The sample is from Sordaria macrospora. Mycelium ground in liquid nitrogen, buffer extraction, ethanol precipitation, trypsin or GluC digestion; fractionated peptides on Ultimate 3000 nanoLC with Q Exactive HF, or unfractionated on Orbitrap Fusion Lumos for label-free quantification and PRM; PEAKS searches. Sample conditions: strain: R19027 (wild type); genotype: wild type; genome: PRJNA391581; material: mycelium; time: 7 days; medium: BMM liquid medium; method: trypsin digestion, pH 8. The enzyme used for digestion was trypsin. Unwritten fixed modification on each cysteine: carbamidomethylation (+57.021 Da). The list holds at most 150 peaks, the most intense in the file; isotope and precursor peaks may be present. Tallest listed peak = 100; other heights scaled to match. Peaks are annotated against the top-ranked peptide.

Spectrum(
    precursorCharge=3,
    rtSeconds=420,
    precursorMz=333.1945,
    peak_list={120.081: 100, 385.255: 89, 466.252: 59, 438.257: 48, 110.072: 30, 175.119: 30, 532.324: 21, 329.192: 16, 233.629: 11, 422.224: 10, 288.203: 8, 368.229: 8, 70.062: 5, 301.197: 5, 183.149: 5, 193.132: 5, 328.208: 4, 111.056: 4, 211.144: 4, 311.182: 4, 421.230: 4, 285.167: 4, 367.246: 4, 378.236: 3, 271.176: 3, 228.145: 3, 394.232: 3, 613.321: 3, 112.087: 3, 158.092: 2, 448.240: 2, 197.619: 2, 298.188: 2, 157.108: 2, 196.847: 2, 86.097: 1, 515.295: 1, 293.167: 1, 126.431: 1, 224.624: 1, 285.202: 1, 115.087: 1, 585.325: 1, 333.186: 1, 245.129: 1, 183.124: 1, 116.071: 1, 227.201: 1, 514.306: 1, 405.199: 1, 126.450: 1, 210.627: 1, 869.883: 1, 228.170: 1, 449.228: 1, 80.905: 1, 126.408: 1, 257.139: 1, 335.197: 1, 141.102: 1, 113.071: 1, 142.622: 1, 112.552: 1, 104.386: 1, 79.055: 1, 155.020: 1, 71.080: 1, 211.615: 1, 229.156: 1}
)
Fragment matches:
y(1) 175.119
y(2) 288.203
y(3) 385.255
y(3)^2+ 193.132
y(4) 532.324
y(5)^2+ 335.197
b(2) 228.145
b(3) 329.192
b(4) 466.252
b(4)^2+ 233.629
b(5) 613.321
y(1)-H2O 157.108
y(1)-NH3 158.092
y(2)-NH3 271.176
y(3)-H2O 367.246
y(3)-NH3 368.229
y(4)-NH3 515.295
b(3)-H2O 311.182
b(4)-H2O 448.240
b(4)-NH3 449.228
b(4)-H2O^2+ 224.624
a(3) 301.197
a(4) 438.257
a(5) 585.325
internal-PL-CO 183.149
internal-PL 211.144
internal-FP 245.129
immonium L/I 86.097
immonium H 110.072
immonium R-NH3 112.087
immonium F 120.081
What it could be:
#1 RATHFPLR	0.99
Modifications: none | Protein match: 60S ribosomal protein L35 (SMACR_04365, A0A8S9A0P2) | Position in protein: 113-120 | Organism: Sordaria macrospora | Neutral mass: 996.562 Da